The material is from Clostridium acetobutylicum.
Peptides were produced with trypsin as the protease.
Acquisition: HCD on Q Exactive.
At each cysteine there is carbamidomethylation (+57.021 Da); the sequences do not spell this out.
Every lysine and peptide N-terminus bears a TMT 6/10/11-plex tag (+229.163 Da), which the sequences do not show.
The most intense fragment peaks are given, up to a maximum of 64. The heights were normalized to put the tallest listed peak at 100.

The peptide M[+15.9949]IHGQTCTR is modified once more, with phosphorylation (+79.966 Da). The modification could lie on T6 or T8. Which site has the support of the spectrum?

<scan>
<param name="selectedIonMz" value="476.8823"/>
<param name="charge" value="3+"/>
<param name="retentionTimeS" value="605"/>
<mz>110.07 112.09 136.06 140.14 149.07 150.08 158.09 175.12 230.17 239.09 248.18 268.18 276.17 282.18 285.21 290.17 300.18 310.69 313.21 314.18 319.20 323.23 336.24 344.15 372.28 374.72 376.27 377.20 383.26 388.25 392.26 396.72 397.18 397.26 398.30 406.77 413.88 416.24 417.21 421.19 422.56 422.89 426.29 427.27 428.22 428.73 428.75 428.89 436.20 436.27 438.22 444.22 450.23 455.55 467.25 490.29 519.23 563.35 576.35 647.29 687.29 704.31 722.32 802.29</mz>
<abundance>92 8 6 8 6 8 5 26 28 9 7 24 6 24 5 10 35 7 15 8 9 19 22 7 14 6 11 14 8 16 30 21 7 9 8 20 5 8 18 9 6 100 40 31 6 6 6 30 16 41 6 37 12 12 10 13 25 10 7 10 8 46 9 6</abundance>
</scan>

Modification at T6 explains y2 at 276.17 and y3 at 436.20; modification at T8 does not. Site assignment: T6 (M[+15.9949]IHGQT[+79.9663]CTR).

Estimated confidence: 0.98
What each peak is:
* 110.07 = H immonium
* 704.31 = y6-98
* 426.29 = b2-64
* 444.22 = precursor-98(3+)
* 230.17 = cleaved tag
* 175.12 = y1
* 519.23 = y4-98
* 436.20 = y3
* 377.20 = b1
* 490.29 = b2
* 455.55 = precursor-64(3+)
* 563.35 = b3-64
* 647.29 = y5-98
* 421.19 = y7-98(2+)
* 314.18 = b3(2+)
* 112.09 = R-17 immonium
* 802.29 = y6
* 276.17 = y2
* 158.09 = y1-17